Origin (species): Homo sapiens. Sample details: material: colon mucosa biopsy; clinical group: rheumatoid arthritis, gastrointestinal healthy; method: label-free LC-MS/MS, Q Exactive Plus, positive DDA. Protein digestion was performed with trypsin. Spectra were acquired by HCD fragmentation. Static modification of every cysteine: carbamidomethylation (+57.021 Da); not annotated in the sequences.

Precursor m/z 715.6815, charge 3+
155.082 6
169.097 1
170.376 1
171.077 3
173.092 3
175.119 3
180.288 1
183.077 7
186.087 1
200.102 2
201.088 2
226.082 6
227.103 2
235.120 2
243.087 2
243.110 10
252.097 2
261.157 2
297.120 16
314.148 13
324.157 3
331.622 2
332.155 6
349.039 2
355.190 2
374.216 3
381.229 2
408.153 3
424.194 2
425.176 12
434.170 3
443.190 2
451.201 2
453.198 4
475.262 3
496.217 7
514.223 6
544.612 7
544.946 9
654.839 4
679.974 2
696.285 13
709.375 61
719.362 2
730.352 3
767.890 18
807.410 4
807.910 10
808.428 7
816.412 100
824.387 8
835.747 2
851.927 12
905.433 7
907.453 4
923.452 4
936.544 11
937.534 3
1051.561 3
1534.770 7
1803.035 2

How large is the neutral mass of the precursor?
2144.023 Da. Working: subtract the proton mass 1.00728 from the m/z, then multiply by 3.

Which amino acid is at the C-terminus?
R, arginine.

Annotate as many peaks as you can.
* 175.119 = y1 +R
* 374.216 = y3 +AQ
* 475.262 = y4 +T
* 709.375 = y6 +PH
* 355.190 = y6++
* 808.428 = y7 +V
* 936.544 = y8 +K
* 1051.561 = y9 +D
* 654.839 = y11++ +EQ
* 719.362 = y12++ +E
* 1534.770 = y13 +P
* 767.890 = y13++
* 816.412 = y14++ +P
* 851.927 = y15++ +A
* 201.088 = b2 +EA
* 443.190 = b4 +NQ
* 514.223 = b5 +A
* 807.410 = y14-H2O++
* 807.910 = y14-NH3++
* 907.453 = y16-NH3++
* 183.077 = b2-H2O
* 297.120 = b3-H2O
* 425.176 = b4-H2O
* 496.217 = b5-H2O
* 173.092 = a2
* 169.097 = int(AP)
* 186.087 = int(AN)
* 200.102 = int(QA)
* 227.103 = int(PE)
* 235.120 = int(PH)
* 243.110 = int(NQ)
* 314.148 = int(ANQ)
* 324.157 = int(PPE)
* 453.198 = int(PPEE)
* 696.285 = int(PPEEQD)

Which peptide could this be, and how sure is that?
#1 EANQAPPEEQDKVPHTAQR (99%)

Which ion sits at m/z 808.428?
m/z 808.428 is assigned as y7, that is, the last 7 residues (VPHTAQR), charge 1+.